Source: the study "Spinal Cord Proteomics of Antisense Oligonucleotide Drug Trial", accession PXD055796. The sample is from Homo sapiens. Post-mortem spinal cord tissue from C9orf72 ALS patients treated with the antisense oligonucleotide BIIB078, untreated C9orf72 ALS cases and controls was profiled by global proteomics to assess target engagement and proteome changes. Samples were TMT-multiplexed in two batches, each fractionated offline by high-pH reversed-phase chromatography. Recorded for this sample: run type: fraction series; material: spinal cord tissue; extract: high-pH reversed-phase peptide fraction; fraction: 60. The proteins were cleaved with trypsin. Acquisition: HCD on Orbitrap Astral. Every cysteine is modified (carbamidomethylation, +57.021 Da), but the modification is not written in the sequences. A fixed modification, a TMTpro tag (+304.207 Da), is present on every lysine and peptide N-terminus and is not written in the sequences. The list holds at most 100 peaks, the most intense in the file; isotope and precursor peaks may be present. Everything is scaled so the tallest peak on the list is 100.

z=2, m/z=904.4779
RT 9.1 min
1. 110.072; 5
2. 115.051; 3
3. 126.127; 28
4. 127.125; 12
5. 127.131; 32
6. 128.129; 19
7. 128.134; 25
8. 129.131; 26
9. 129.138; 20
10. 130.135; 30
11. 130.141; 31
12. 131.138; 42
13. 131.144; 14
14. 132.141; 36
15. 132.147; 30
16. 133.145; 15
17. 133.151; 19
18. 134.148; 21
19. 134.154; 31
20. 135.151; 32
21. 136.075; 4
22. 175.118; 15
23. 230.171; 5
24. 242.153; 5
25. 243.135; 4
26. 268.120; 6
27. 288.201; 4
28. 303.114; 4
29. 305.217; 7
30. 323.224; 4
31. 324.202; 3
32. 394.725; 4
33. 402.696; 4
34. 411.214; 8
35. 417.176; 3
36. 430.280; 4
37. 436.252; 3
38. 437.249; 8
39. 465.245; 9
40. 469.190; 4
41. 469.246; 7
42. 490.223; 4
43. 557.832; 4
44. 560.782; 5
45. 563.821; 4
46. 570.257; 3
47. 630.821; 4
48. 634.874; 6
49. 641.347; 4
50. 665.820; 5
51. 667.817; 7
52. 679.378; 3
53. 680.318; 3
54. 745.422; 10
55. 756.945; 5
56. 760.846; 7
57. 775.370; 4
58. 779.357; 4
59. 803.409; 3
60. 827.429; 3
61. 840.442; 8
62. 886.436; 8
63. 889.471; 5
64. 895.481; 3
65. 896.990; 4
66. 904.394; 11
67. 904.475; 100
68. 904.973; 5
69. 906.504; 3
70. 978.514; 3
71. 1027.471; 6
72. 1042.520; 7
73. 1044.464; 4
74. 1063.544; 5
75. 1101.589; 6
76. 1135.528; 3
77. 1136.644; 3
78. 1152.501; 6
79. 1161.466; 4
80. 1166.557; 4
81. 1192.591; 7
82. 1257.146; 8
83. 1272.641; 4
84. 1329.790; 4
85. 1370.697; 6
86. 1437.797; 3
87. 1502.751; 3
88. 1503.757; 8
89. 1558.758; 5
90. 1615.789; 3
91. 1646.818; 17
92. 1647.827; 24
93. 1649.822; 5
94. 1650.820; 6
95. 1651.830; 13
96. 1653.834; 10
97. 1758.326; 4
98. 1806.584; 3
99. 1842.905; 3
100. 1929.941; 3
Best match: CIENLEELQSLR (confidence 0.99)
Chemical formula: C70[13C]7H131N19[15N]2O26S
Calculated mass: 1806.9470 Da
Precursor error: -3.2 ppm
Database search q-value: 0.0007
Protein's organism: Homo sapiens
Precursor neutral mass: 1806.941 Da
Order not shown by the fragments: I2-E3, N4-E6, L8-S10
Ion assignments: 175.118 (y1), 288.201 (y2), 745.422 (y6), 1101.589 (y9), 465.245 (b1), 1063.544 (b6), 1192.591 (b7), 803.409 (b4-H2O), 1502.751 (b10-H2O), 1503.757 (b10-NH3), 437.249 (a1), 679.378 (a3), 895.481 (prec-H2O^2+), 904.475 (prec^2+), 126.127 (tag reporter), 127.125 (tag reporter), 127.131 (tag reporter), 128.129 (tag reporter), 128.134 (tag reporter), 129.131 (tag reporter), 129.138 (tag reporter), 130.135 (tag reporter), 130.141 (tag reporter), 131.138 (tag reporter), 131.144 (tag reporter), 132.141 (tag reporter), 132.147 (tag reporter), 133.145 (tag reporter), 133.151 (tag reporter), 134.148 (tag reporter), 134.154 (tag reporter), 135.151 (tag reporter), 904.973 (prec^2+ isotope)